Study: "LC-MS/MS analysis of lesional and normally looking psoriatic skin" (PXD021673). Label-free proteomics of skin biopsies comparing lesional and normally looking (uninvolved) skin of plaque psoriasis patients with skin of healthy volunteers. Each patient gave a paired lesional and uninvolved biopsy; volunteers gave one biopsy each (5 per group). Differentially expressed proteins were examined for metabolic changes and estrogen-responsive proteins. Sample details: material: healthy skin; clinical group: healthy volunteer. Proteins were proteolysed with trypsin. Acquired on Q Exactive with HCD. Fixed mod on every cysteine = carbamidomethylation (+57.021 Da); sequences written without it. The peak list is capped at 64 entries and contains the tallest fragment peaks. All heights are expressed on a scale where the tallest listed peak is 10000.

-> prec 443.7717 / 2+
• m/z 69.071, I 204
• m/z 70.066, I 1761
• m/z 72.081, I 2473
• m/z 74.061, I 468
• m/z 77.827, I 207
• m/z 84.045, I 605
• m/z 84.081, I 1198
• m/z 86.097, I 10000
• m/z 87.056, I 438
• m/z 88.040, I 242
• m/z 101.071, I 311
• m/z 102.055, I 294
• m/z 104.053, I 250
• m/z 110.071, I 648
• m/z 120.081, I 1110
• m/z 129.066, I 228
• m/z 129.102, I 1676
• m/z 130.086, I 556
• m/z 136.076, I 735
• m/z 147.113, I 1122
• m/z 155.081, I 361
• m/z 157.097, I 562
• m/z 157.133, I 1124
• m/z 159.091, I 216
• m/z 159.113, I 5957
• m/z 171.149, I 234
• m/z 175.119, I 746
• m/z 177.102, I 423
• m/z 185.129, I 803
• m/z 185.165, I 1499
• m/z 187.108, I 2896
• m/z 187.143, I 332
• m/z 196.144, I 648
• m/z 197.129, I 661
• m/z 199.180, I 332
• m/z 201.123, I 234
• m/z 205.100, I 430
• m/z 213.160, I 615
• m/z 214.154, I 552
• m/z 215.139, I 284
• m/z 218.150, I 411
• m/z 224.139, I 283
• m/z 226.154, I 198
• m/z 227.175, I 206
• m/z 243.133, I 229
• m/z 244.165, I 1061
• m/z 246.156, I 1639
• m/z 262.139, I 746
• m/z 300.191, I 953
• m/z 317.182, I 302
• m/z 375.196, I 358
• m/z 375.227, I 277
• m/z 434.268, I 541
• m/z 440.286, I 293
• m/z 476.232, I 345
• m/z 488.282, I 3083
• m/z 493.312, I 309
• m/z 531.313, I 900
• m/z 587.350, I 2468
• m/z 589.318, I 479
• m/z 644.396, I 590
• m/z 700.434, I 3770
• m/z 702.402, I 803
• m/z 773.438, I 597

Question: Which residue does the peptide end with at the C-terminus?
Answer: Arginine (R)

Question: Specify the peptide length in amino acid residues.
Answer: The peptide has 8 residues.

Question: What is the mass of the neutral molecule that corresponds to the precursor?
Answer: Mass (neutral) 885.529 Da, computed as (m/z − 1.00728) × 2.

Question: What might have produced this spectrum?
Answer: SVLVLEAR
Assignment confidence: 99%

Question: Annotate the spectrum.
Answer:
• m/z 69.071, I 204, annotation none
• m/z 70.066, I 1761, annotation none
• m/z 72.081, I 2473, annotation imm(V)
• m/z 74.061, I 468, annotation none
• m/z 77.827, I 207, annotation none
• m/z 84.045, I 605, annotation imm(E-H2O)
• m/z 84.081, I 1198, annotation none
• m/z 86.097, I 10000, annotation imm(L/I)
• m/z 87.056, I 438, annotation none
• m/z 88.040, I 242, annotation none
• m/z 101.071, I 311, annotation none
• m/z 102.055, I 294, annotation imm(E)
• m/z 104.053, I 250, annotation none
• m/z 110.071, I 648, annotation none
• m/z 120.081, I 1110, annotation none
• m/z 129.066, I 228, annotation none
• m/z 129.102, I 1676, annotation none
• m/z 130.086, I 556, annotation none
• m/z 136.076, I 735, annotation none
• m/z 147.113, I 1122, annotation none
• m/z 155.081, I 361, annotation none
• m/z 157.097, I 562, annotation none
• m/z 157.133, I 1124, annotation none
• m/z 159.091, I 216, annotation none
• m/z 159.113, I 5957, annotation a2
• m/z 171.149, I 234, annotation none
• m/z 175.119, I 746, annotation y1
• m/z 177.102, I 423, annotation none
• m/z 185.129, I 803, annotation none
• m/z 185.165, I 1499, annotation internal-VL-CO
• m/z 187.108, I 2896, annotation b2
• m/z 187.143, I 332, annotation none
• m/z 196.144, I 648, annotation none
• m/z 197.129, I 661, annotation none
• m/z 199.180, I 332, annotation none
• m/z 201.123, I 234, annotation none
• m/z 205.100, I 430, annotation none
• m/z 213.160, I 615, annotation internal-VL
• m/z 214.154, I 552, annotation none
• m/z 215.139, I 284, annotation internal-LE-CO
• m/z 218.150, I 411, annotation none
• m/z 224.139, I 283, annotation none
• m/z 226.154, I 198, annotation none
• m/z 227.175, I 206, annotation none
• m/z 243.133, I 229, annotation internal-LE
• m/z 244.165, I 1061, annotation none
• m/z 246.156, I 1639, annotation y2
• m/z 262.139, I 746, annotation none
• m/z 300.191, I 953, annotation b3
• m/z 317.182, I 302, annotation none
• m/z 375.196, I 358, annotation y3
• m/z 375.227, I 277, annotation none
• m/z 434.268, I 541, annotation none
• m/z 440.286, I 293, annotation none
• m/z 476.232, I 345, annotation none
• m/z 488.282, I 3083, annotation y4
• m/z 493.312, I 309, annotation none
• m/z 531.313, I 900, annotation none
• m/z 587.350, I 2468, annotation y5
• m/z 589.318, I 479, annotation none
• m/z 644.396, I 590, annotation none
• m/z 700.434, I 3770, annotation y6
• m/z 702.402, I 803, annotation none
• m/z 773.438, I 597, annotation none

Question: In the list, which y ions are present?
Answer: y1, y2, y3, y4, y5 and y6.

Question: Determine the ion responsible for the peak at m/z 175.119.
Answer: m/z 175.119 is assigned as y1, that is, the last residue (R), charge 1+.

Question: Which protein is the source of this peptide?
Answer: Amine oxidase [flavin-containing] A (MAOA, P21397), residues 38 to 45.

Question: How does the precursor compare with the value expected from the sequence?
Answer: Referenced to the computed m/z of 443.7715, the error is +0.5 ppm.